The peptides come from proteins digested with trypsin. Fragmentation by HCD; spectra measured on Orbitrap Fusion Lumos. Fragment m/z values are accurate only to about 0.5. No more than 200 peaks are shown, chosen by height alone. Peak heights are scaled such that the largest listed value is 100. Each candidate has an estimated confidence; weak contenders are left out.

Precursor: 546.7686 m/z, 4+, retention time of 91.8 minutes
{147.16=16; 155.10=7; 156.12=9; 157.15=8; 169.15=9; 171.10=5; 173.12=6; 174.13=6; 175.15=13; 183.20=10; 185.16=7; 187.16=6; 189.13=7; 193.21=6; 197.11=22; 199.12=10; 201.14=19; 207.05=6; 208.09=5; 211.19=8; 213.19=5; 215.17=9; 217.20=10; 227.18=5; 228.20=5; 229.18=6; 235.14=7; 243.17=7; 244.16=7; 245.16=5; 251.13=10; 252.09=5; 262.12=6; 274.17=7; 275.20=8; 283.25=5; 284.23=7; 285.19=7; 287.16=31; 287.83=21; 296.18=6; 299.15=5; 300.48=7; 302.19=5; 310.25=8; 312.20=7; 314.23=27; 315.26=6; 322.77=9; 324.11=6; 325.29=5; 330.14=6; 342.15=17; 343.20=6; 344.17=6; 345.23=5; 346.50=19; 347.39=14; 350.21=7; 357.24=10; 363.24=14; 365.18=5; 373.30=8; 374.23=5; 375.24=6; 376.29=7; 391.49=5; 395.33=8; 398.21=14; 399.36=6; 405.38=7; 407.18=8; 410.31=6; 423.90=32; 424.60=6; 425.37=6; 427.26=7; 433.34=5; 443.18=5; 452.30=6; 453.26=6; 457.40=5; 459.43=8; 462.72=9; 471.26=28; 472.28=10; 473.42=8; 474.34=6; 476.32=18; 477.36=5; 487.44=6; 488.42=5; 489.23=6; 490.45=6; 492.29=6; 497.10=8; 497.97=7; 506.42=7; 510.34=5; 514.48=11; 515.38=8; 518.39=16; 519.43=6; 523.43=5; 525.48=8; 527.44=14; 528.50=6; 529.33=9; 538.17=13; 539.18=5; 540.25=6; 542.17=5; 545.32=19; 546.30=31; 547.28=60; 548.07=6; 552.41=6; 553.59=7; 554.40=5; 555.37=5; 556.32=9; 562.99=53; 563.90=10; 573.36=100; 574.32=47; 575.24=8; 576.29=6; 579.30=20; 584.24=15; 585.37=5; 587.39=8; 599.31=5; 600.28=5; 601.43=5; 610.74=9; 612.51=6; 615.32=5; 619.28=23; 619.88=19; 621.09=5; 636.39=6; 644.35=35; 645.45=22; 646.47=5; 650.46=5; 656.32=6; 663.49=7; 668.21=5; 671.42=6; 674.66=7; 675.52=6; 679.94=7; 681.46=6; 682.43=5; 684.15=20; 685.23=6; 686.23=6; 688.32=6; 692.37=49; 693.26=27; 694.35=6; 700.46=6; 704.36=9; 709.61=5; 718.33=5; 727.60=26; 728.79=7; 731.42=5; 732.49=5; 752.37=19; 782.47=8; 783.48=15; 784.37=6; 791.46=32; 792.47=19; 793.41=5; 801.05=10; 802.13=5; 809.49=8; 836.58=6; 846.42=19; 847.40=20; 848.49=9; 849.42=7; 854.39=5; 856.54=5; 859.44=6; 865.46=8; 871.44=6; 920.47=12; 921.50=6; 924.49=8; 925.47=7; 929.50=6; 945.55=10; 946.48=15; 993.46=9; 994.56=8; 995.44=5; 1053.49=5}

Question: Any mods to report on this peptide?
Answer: Yes. What should be reported: N-ethylmaleimide on C1.

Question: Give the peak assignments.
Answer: 147.16: y1 | 201.14: a1 | 275.20: y2 | 314.23: a2 | 342.15: b2 | 471.26: b3 | 472.28: b3 isotope | 527.44: y8++ | 562.99: y9++ | 584.24: b4 | 585.37: b4 isotope | 619.28: y10++ | 684.15: y11++ | 727.60: y12++ | 731.42: b5 | 752.37: b12++ | 801.05: y13++ | 809.49: y6 | 924.49: y7 | 1053.49: y8

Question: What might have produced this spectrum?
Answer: C[Nethylmaleimide]LELFSELAEDKENYKK (0.99)

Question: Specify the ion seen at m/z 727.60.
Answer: Identity of m/z 727.60: y12++ - the last 12 residues (SELAEDKENYKK), charge 2+.

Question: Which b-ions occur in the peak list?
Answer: b2, b3, b4, b5 and b12.